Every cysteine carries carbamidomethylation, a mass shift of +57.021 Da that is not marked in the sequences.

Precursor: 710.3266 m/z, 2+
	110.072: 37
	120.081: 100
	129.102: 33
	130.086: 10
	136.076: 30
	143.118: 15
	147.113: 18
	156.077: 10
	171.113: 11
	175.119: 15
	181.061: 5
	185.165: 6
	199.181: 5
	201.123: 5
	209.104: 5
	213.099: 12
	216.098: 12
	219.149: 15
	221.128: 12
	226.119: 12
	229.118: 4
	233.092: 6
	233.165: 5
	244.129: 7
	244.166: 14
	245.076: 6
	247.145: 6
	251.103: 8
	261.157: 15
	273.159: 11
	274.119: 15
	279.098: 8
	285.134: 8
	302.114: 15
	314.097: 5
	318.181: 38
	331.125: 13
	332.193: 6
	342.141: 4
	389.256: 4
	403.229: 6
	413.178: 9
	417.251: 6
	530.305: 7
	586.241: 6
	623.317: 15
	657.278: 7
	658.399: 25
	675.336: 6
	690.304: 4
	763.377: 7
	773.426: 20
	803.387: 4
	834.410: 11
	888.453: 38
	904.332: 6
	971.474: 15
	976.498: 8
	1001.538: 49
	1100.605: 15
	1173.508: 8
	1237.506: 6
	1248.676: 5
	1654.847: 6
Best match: DWFHASCIAANK
Chance of being right: 0.99
Monoisotopic mass: 1418.6401 Da
Error: -1.0 ppm
Matched intensity: 36%
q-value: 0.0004
Neutral mass: 1418.639 Da
Residues the ladder does not order: D1-W2, S6-I8
Annotation: immonium H (110.072), immonium F (120.081), y1-H2O (129.102), y1-NH3 (130.086), y1 (147.113), y2-NH3 (244.129), y2 (261.157), a2 (274.119), b2 (302.114), y3 (332.193), y4 (403.229), b4 (586.241), b5 (657.278), y7 (763.377), y8 (834.410), y9 (971.474)

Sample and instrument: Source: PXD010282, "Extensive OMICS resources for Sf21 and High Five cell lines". Species listed for the study: Spodoptera frugiperda and Trichoplusia ni. Proteolytic enzyme: trypsin. The software merged each recognised isotope cluster into one peak at charge 1.